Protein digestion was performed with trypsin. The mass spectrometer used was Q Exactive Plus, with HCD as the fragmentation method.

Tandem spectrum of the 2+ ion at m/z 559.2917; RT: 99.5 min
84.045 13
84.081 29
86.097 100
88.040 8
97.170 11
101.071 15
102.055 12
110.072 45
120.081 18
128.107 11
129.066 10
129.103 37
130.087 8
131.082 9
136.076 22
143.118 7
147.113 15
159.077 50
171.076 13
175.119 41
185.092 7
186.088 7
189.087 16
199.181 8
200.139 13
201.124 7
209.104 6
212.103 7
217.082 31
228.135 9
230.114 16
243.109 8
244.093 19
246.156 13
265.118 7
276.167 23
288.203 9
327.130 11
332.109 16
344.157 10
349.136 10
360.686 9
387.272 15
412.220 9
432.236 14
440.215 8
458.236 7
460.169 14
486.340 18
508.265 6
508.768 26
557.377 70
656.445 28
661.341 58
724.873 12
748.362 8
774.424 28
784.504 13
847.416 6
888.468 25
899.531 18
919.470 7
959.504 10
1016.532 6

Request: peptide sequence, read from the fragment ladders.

In neutral form, the 2+ precursor at m/z 559.2917 has a mass of 1116.569 Da.

y ions: C-terminus first, starting mass water plus a proton (19.018):
y1 175.119: +156.101 = R
y2 246.156: +71.037 = A
y3 432.236: +186.080 = W
y5 661.341: +229.105 = a gap that fits Q + T (order open)
y6 774.424: +113.083 = L/I
y7 888.468: +114.044 = N
y8 959.504: +71.036 = A
y9 1016.532: +57.028 = G
Subtracting the last y ion from MH+: 101.04 = T

Series: b; read from: N-terminus; start: a proton (1.007):
b2 159.077: +158.070 = a gap that fits A + S, or G + T (order open)
b3 230.114: +71.037 = A
b4 344.157: +114.043 = N

From these steps alone: TGANL[229.105]WAR. Leu and Ile weigh the same, so both are written L.

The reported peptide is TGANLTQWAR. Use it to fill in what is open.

TQ accounts for the 229.105 gap (calc. 229.106).
Peptide mass: 1116.568 Da (calculated).

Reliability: secure, 99%
What each peak is: imm Q-17 84.045, imm L/I 86.097, imm Q 101.071, a(2) 131.082, b(2) 159.077, y(1) 175.119, b(3)-18 212.103, b(3) 230.114, internal-GAN 243.109, y(2) 246.156, b(4)-17 327.130, b(4) 344.157, y(3) 432.236, b(5)-17 440.215, y(9)^2 508.768, y(5) 661.341, y(6) 774.424, y(7) 888.468, y(8) 959.504, y(9) 1016.532